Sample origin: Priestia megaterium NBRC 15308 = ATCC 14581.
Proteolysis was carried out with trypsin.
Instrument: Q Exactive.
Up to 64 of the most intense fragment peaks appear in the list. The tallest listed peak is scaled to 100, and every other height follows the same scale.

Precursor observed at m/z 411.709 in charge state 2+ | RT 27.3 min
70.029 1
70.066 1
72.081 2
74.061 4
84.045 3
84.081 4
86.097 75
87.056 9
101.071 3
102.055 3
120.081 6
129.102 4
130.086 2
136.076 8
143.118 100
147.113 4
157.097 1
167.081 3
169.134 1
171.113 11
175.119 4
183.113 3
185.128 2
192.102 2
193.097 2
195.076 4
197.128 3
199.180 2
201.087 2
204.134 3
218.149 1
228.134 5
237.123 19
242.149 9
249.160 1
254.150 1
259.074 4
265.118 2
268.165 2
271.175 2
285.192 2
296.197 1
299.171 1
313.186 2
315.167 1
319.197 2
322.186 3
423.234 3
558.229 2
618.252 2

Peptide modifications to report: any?
No modifications to list.

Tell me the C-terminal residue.
Arginine, R.

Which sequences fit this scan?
{"GLNDTFR": 0.85}

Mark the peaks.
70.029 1 ?
70.066 1 ?
72.081 2 ?
74.061 4 imm T
84.045 3 ?
84.081 4 ?
86.097 75 imm L/I
87.056 9 imm N
101.071 3 ?
102.055 3 ?
120.081 6 imm F
129.102 4 ?
130.086 2 ?
136.076 8 ?
143.118 100 a2
147.113 4 ?
157.097 1 ?
167.081 3 ?
169.134 1 ?
171.113 11 b2
175.119 4 y1
183.113 3 ?
185.128 2 ?
192.102 2 ?
193.097 2 ?
195.076 4 ?
197.128 3 ?
199.180 2 ?
201.087 2 ?
204.134 3 ?
218.149 1 ?
228.134 5 int LN
237.123 19 ?
242.149 9 ?
249.160 1 ?
254.150 1 ?
259.074 4 ?
265.118 2 ?
268.165 2 ?
271.175 2 ?
285.192 2 ?
296.197 1 ?
299.171 1 ?
313.186 2 ?
315.167 1 ?
319.197 2 ?
322.186 3 y2
423.234 3 y3
558.229 2 ?
618.252 2 ?

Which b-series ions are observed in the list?
b2.

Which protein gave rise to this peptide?
Glycerol kinase (glpK, A0A0B6AVH6), residues 118 to 124.